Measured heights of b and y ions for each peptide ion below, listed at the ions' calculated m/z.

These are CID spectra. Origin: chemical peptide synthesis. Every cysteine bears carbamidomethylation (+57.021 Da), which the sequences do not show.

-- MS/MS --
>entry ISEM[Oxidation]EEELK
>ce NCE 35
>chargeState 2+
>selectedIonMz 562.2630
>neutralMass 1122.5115
201.123;17 <b2>
260.197;30 <y2>
330.166;3 <b3>
389.239;18 <y3>
462.205;31 <y7(2+)>
477.201;8 <b4>
505.721;52 <y8(2+)>
518.282;20 <y4>
606.244;6 <b5>
647.325;29 <y5>
735.287;8 <b6>
794.360;47 <y6>
864.329;23 <b7>
923.403;97 <y7>
977.413;18 <b8>
1010.435;100 <y8>

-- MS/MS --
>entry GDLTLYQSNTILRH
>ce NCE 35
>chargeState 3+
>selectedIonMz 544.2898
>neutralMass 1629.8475
156.077;1 <y1>
173.056;3 <b2>
213.135;8 <y3(2+)>
286.140;6 <b3>
312.178;1 <y2>
377.222;2 <y6(2+)>
387.187;8 <b4>
420.738;3 <y7(2+)>
425.262;6 <y3>
484.767;12 <y8(2+)>
500.271;18 <b5>
538.346;4 <y4>
566.299;58 <y9(2+)>
622.841;66 <y10(2+)>
639.394;3 <y5>
663.335;3 <b6>
673.365;100 <y11(2+)>
729.907;64 <y12(2+)>
738.396;10 <b13(2+)>
787.420;3 <y13(2+)>

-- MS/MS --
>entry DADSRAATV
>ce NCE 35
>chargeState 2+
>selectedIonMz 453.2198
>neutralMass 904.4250
187.071;21 <b2>
219.134;66 <y2>
290.171;6 <y3>
302.098;13 <b3>
302.674;1 <y6(2+)>
344.156;3 <b7(2+)>
360.188;7 <y7(2+)>
361.208;7 <y4>
389.130;5 <b4>
394.680;69 <b8(2+)>
395.706;3 <y8(2+)>
517.309;6 <y5>
545.231;17 <b5>
604.341;20 <y6>
616.269;11 <b6>
687.306;100 <b7>
719.368;57 <y7>
788.353;74 <b8>

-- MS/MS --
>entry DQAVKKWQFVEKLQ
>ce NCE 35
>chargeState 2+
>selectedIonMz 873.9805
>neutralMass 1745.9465
315.130;12 <b3>
388.255;5 <y3>
414.198;7 <b4>
517.298;5 <y4>
539.290;2 <y8(2+)>
542.293;5 <b5>
603.338;3 <y9(2+)>
616.366;5 <y5>
667.385;5 <y10(2+)>
670.388;8 <b6>
680.356;3 <b11(2+)>
716.919;92 <y11(2+)>
744.404;33 <b12(2+)>
752.438;8 <y12(2+)>
763.435;7 <y6>
800.946;83 <b13(2+)>
816.467;33 <y13(2+)>
856.468;100 <b7>
891.493;2 <y7>
984.526;7 <b8>
1077.573;7 <y8>
1131.595;7 <b9>
1205.668;8 <y9>
1230.663;10 <b10>
1333.763;5 <y10>
1359.706;7 <b11>
1487.801;2 <b12>
1600.885;3 <b13>

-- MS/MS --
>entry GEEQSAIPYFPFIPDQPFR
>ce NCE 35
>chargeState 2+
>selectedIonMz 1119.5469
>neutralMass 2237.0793
419.240;2 <y3>
444.173;2 <b4>
531.205;2 <b5>
547.299;12 <y4>
602.242;4 <b6>
662.326;2 <y5>
715.326;22 <b7>
759.378;44 <y6>
872.462;3 <y7>
975.442;4 <b9>
1019.531;2 <y8>
1263.652;7 <y10>
1366.631;2 <b12>
1426.715;1 <y11>
1479.715;23 <b13>
1523.768;100 <y12>
1636.852;5 <y13>
1691.795;1 <b15>

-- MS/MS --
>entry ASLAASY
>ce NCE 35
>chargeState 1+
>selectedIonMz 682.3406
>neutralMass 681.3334
269.113;3 <y2>
272.160;5 <b3>
340.150;2 <y3>
343.198;15 <b4>
411.187;7 <y4>
414.235;59 <b5>
501.267;100 <b6>
524.271;10 <y5>

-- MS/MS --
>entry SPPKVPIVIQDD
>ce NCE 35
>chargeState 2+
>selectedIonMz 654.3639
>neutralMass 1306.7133
249.072;3 <y2>
282.145;2 <b3>
360.226;9 <b7(2+)>
377.130;31 <y3>
410.240;17 <b4>
466.302;27 <b9(2+)>
490.214;34 <y4>
509.308;47 <b5>
530.332;54 <b10(2+)>
562.322;34 <y10(2+)>
587.845;63 <b11(2+)>
589.283;23 <y5>
606.361;3 <b6>
610.848;17 <y11(2+)>
702.367;3 <y6>
719.445;37 <b7>
799.420;55 <y7>
818.513;100 <b8>
898.488;13 <y8>
931.598;90 <b9>
1026.583;3 <y9>
1059.656;11 <b10>
1123.636;35 <y10>

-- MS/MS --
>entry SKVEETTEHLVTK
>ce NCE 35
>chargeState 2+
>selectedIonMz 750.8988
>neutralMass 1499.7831
216.134;9 <b2>
248.160;24 <y2>
315.203;22 <b3>
337.671;1 <b6(2+)>
347.229;19 <y3>
414.235;2 <y7(2+)>
444.245;15 <b4>
452.717;2 <b8(2+)>
460.313;21 <y4>
464.759;4 <y8(2+)>
521.246;7 <b9(2+)>
529.280;8 <y9(2+)>
573.288;19 <b5>
577.788;38 <b10(2+)>
593.801;78 <y10(2+)>
597.372;41 <y5>
627.322;33 <b11(2+)>
643.335;99 <y11(2+)>
674.336;15 <b6>
677.846;31 <b12(2+)>
707.383;20 <y12(2+)>
726.414;29 <y6>
775.383;8 <b7>
827.462;44 <y7>
904.426;24 <b8>
928.510;80 <y8>
1041.485;31 <b9>
1057.552;84 <y9>
1154.569;44 <b10>
1186.595;100 <y10>
1253.637;98 <b11>
1285.663;69 <y11>
1354.685;12 <b12>